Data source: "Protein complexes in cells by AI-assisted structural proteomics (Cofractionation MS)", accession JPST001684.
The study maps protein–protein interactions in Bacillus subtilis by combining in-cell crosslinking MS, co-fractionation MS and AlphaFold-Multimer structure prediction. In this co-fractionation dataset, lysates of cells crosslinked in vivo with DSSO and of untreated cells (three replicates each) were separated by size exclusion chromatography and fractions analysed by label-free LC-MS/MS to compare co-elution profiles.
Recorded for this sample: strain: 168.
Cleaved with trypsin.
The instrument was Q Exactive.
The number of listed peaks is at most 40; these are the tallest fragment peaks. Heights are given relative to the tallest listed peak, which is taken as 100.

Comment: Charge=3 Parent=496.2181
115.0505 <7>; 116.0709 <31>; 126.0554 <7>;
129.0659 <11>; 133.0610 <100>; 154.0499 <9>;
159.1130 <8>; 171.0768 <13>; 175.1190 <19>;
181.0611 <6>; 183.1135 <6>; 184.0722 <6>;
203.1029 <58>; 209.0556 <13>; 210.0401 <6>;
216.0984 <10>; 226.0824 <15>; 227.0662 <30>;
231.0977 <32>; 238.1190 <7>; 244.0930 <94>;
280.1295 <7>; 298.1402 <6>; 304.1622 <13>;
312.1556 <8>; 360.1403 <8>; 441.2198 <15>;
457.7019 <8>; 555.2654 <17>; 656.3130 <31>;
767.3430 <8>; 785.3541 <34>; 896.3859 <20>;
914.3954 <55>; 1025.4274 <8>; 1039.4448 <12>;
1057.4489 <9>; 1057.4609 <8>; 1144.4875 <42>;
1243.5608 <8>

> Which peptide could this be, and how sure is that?
DQVSE[Methyl]EETNHER
Match probability: 0.90

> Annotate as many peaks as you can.
244.0930 (b2) | 203.1029 (int SE[Methyl]-CO) | 914.3954 (y7) | 1144.4875 (y9) | 785.3541 (y6) | 231.0977 (int SE[Methyl]) | 656.3130 (y5) | 227.0662 (b2-NH3) | 896.3859 (y7-H2O) | 175.1190 (y1) | 555.2654 (y4) | 226.0824 (b2-H2O) | 441.2198 (y3) | 304.1622 (y2) | 1039.4448 (y8-H2O) | 216.0984 (a2) | 1057.4489 (y8) | 1243.5608 (y10) | 360.1403 (int SE[Methyl]E) | 767.3430 (y6-H2O) | 457.7019 (y7++)

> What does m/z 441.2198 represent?
What appears at m/z 441.2198 is y3, namely the last 3 residues (HER), charge 1+.